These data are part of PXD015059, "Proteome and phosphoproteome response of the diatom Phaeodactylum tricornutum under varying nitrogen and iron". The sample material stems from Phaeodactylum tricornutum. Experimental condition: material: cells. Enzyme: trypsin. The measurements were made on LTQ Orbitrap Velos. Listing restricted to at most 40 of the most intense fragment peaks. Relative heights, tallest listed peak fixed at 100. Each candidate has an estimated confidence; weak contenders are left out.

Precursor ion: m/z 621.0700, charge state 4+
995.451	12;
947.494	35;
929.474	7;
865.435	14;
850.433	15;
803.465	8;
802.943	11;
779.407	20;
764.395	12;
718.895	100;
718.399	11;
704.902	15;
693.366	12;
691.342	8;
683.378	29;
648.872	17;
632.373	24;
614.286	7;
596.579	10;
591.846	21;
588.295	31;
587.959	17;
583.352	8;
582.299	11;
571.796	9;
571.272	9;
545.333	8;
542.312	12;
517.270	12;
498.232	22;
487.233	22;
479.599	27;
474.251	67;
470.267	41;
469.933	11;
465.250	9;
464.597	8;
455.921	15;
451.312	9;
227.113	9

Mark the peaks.
y5 at 545.333 | y6 +S at 632.373 | y7 +M(+15.99) at 779.407 | y8 +A at 850.433 | y9 +P at 947.494 | y9 2+ at 474.251 | b5 2+ at 542.312 | b6 2+ +V at 591.846 | b7 2+ +N at 648.872 | y9-H2O at 929.474 | y9-H2O 2+ at 465.250 | b8-H3PO4 2+ at 683.378 | b9-H3PO4 2+ at 718.895 | b11-H3PO4 2+ at 802.943 | parent-H3PO4 4+ at 596.579

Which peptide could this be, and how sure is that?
{"(+304.21)-K(+304.21)SGDSVNS(+79.97)APAM(+15.99)SSALVR": "95%"}

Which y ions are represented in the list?
y5, y6, y7, y8 and y9.